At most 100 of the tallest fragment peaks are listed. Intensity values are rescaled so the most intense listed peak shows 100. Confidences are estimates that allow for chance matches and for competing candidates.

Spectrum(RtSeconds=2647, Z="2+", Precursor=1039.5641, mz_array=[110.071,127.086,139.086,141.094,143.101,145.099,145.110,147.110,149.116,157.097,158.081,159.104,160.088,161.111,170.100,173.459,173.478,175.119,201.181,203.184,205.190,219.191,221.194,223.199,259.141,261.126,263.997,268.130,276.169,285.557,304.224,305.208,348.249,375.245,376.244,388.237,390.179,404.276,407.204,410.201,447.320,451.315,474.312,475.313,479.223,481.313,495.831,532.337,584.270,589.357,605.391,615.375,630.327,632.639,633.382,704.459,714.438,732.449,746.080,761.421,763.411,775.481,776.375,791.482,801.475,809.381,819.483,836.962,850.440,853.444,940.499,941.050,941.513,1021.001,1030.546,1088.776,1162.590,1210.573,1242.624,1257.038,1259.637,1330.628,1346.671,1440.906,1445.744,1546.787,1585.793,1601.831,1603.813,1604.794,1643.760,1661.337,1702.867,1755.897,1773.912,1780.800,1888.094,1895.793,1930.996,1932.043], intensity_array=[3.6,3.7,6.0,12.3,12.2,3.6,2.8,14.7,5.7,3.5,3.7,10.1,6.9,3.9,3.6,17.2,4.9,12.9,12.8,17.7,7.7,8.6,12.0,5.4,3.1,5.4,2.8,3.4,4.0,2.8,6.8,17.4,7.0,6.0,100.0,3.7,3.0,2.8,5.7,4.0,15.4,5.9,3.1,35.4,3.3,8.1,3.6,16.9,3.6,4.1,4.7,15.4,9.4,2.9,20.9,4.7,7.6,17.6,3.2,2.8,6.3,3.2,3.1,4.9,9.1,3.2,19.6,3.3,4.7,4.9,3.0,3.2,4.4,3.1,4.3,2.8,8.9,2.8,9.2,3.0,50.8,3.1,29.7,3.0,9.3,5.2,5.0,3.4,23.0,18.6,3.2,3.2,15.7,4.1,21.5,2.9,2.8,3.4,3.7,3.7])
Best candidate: [iTRAQ8plex]-AVGTVSPPSQSSGVIMTR (confident, 99%)
Intensity explained: 56%
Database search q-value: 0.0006
Peptide ends: one end was not made by the enzyme
Marked peaks:
| m/z | ion |
|---|---|
| 157.097 | internal VG |
| 175.119 | y1 |
| 259.141 | y2-NH3 |
| 276.169 | y2 |
| 348.249 | a1 |
| 376.244 | b1 |
| 390.179 | y3-NH3 |
| 407.204 | y3 |
| 410.201 | internal PPSQ |
| 447.320 | a2 |
| 475.313 | b2 |
| 532.337 | b3 |
| 605.391 | a4 |
| 615.375 | b4-H2O |
| 630.327 | y12^2 |
| 633.382 | b4 |
| 704.459 | a5 |
| 714.438 | b5-H2O |
| 732.449 | b5 |
| 763.411 | y7 |
| 801.475 | b6-H2O |
| 819.483 | b6 |
| 850.440 | y8 |
| 1030.546 | prec-H2O^2 |
| 1162.590 | y11 |
| 1242.624 | y12-NH3 |
| 1259.637 | y12 |
| 1346.671 | y13 |
| 1445.744 | y14 |
| 1546.787 | y15 |
| 1585.793 | y16-H2O |
| 1603.813 | y16 |
| 1702.867 | y17 |

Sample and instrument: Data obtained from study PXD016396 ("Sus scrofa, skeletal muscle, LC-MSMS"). The sample originates from Sus scrofa domesticus. The sample: run type: fraction series; strain: Duroc x Landrace x Large White crossbred; material: longissimus dorsi skeletal muscle; multiplexed diets: control (1.31% lysine), lysine deficiency (0.83% lysine), lysine rescue, pooled reference; fraction: 8. Digestion was done with trypsin. Acquisition details: instrument Orbitrap Fusion, fragmentation HCD.